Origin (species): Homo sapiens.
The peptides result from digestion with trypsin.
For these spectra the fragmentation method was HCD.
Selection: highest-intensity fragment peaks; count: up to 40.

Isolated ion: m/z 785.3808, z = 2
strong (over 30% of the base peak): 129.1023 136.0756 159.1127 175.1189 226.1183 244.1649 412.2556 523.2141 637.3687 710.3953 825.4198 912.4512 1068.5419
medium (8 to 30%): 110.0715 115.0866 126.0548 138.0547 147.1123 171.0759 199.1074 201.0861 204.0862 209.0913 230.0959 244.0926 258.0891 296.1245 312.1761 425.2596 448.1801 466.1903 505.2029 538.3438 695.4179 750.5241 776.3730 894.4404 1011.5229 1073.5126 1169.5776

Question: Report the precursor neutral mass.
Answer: 1568.747 Da; that is (m/z − 1.00728) times 2.

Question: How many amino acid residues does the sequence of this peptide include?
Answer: Residues: 15.

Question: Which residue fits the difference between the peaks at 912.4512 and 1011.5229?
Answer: With a residue mass of 99.0684, valine (V) matches the gap of 99.0717.

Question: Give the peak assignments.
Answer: 175.1189 y1+, 312.1761 y2+, 425.2596 y3+, 538.3438 y4+, 710.3953 y6+, 825.4198 y7+, 912.4512 y8+, 1011.5229 y9+, 1068.5419 y10+, 1169.5776 y11+, 894.4404 y8-H2O+, 209.0913 b2-H2O+, 296.1245 b3-H2O+, 199.1074 a2+, 776.3730 precursor-H2O++, 110.0715 imm(H)

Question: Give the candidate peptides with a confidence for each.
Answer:
#1 EPSSTGVSN(+0.98)GDLLHR, probability 0.99

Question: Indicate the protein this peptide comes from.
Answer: Centrosome-associated protein ALMS1 (ALMS1, Q8TCU4), residues 2305 to 2319.

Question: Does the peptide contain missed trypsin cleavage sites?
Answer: Zero.